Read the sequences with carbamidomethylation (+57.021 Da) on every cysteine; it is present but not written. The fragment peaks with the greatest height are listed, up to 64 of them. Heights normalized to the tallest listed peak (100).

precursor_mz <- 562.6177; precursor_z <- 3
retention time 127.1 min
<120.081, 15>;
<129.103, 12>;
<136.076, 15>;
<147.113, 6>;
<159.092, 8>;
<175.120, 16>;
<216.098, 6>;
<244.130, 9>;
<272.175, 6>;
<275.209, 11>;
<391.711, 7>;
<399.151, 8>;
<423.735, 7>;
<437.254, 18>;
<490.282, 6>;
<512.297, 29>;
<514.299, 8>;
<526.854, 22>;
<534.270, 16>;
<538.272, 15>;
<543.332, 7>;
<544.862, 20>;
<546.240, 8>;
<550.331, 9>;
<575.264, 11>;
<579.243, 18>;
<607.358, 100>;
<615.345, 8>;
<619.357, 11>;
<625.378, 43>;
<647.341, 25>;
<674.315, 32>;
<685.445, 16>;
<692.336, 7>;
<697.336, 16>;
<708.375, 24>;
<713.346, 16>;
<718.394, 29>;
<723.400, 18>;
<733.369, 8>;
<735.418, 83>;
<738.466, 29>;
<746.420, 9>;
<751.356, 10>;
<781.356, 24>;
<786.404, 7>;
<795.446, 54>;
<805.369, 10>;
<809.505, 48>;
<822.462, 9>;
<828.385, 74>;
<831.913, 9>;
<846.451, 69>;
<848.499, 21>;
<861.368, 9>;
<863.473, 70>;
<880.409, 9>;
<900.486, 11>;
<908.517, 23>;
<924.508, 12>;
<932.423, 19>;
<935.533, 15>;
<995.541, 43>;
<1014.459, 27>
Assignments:
  175.120 y1 +R
  437.254 y3 +YV
  550.331 y4 +L
  607.358 y5 +G
  735.418 y6 +Q
  863.473 y7 +Q
  216.098 b2 +QS
  579.243 b5 +AEY
  718.394 y6-NH3
  846.451 y7-NH3
  399.151 b4-NH3
  674.315 b6-H2O
  136.076 imm Y
Best match: QSAEYLMQQGLYVR 99%
Theoretical neutral mass: 1684.8243 Da
Bonds covered: 8 of 13
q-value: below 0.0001
From protein: Nuclear transport factor 2 (Ntf2) domain-containing protein (BN1205_103690, B9PP21)
Residues: 638-651
Species: Toxoplasma gondii
Neutral mass: 1684.831 Da
Residues the ladder does not order: Q1-S2, A3-Y5, L6-M7, Y12-V13

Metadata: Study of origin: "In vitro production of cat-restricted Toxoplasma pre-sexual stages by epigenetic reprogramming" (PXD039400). Species in the dataset: Homo sapiens and Toxoplasma gondii RH. Proteolysis: trypsin. Data were collected on Q Exactive HF.